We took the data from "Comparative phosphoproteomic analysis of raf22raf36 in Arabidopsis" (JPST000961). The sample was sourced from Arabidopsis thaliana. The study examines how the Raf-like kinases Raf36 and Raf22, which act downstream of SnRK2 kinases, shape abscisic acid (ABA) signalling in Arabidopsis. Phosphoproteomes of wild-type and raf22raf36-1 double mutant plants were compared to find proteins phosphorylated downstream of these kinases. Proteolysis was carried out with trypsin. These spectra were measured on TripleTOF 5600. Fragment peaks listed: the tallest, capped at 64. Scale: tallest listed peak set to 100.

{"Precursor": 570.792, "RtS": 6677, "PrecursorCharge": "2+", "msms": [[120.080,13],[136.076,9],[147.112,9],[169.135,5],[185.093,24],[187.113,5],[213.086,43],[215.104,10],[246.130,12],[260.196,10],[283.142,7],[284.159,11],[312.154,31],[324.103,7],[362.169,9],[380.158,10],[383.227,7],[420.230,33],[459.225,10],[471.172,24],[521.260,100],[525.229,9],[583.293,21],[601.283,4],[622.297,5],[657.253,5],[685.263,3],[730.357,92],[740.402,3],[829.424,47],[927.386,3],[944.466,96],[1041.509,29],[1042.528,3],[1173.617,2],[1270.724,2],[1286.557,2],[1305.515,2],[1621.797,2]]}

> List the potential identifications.
VPDVFYC[+57.0215]LK (prob. 99%)

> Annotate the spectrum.
y1 = 147.112 | y2 = 260.196 | y3 = 420.230 | y4 = 583.293 | y5 = 730.357 | y6 = 829.424 | y7 = 944.466 | y8 = 1041.509 | y8++ = 521.260 | b3 = 312.154 | a2 = 169.135 | a3 = 284.159 | int. PD-CO = 185.093 | int. PD = 213.086 | int. DV = 215.104 | int. YC[+57.0215] = 324.103 | int. DVF = 362.169 | int. PDVF = 459.225 | int. FYC[+57.0215] = 471.172 | F immonium = 120.080 | Y immonium = 136.076

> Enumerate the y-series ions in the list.
y1, y2, y3, y4, y5, y6, y7 and y8.